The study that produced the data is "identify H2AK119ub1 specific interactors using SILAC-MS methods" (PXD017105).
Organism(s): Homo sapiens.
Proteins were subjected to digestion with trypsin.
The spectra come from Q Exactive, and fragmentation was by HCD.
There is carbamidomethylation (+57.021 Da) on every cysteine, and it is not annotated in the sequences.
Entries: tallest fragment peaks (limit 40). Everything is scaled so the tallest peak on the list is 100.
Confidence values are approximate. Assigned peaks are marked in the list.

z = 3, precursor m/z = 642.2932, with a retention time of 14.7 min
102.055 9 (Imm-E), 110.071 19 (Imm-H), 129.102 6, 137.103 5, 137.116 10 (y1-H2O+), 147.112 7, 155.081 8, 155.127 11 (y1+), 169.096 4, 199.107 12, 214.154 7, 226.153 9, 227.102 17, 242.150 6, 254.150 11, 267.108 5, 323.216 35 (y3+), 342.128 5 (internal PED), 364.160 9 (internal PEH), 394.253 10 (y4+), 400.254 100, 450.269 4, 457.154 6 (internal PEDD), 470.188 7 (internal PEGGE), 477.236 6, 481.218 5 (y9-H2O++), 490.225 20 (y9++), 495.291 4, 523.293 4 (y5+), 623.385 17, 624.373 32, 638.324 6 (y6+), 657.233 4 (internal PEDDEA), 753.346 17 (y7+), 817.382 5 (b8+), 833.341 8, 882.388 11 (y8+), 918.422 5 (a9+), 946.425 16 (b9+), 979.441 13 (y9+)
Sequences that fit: {"LPEHPEGGEPEDDEAPAK[Label:13C(6)15N(2)]": "99%"}
Chemical formula: C75[13C]6H121N19[15N]2O33
Monoisotopic mass: 1923.8578 Da
Precursor mass error: +0.0 ppm
Share of listed intensity explained: 46%
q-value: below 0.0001
Source protein: Cell growth-regulating nucleolar protein (LYAR, Q9NX58)
Neutral mass: 1923.858 Da
Residues the ladder does not order: L1-G8, P16-A17